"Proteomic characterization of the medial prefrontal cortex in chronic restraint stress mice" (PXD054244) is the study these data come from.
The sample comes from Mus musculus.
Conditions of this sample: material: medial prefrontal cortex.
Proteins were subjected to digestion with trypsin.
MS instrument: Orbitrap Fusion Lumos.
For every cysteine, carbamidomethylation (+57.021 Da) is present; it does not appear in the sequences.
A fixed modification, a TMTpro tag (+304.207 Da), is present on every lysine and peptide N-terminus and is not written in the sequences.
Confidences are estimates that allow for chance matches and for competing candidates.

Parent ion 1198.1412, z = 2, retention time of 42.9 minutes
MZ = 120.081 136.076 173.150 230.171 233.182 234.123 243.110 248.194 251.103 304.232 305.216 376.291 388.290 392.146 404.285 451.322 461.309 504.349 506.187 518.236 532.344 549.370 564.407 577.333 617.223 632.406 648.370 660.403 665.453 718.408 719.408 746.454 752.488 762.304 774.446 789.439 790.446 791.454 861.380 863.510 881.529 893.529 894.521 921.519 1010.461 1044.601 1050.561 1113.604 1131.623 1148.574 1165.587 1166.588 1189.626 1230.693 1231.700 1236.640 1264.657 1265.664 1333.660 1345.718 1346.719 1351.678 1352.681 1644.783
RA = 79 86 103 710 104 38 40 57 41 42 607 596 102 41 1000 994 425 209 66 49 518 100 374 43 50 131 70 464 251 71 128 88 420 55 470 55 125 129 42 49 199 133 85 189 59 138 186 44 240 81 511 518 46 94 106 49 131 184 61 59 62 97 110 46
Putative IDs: {"VGAQNFEDVSYESTLK": 0.99}
Modified residues: only the fixed ones | Elemental formula: C94[13C]14H169N21[15N]4O35 | Calculated monoisotopic mass: 2394.2564 Da | Precursor error: +4.8 ppm | From protein: Thimet oligopeptidase (Thop1, Q8C1A5) | Measured neutral mass: 2394.268 Da | Residues whose order the peaks leave open: none
Explained peaks: 451.322 y_1; 564.407 y_2; 665.453 y_3; 752.488 y_4; 881.529 y_5; 1044.601 y_6; 1131.623 y_7; 1230.693 y_8; 1345.718 y_9; 404.285 b_1; 461.309 b_2; 532.344 b_3; 660.403 b_4; 774.446 b_5; 921.519 b_6; 1050.561 b_7; 1165.587 b_8; 1264.657 b_9; 1351.678 b_10; 863.510 y_5-18; 1113.604 y_7-18; 1148.574 b_8-17; 1333.660 b_10-18; 376.291 a_1; 504.349 a_3; 632.406 a_4; 746.454 a_5; 1189.626 prec-17^2+; 243.110 int QN; 251.103 int SY; 392.146 int FED; 506.187 int NFED; 120.081 imm F; 136.076 imm Y; 305.216 whole tag; 1166.588 b_8 iso1; 1231.700 y_8 iso1; 1265.664 b_9 iso1; 1346.719 y_9 iso1; 1352.681 b_10 iso1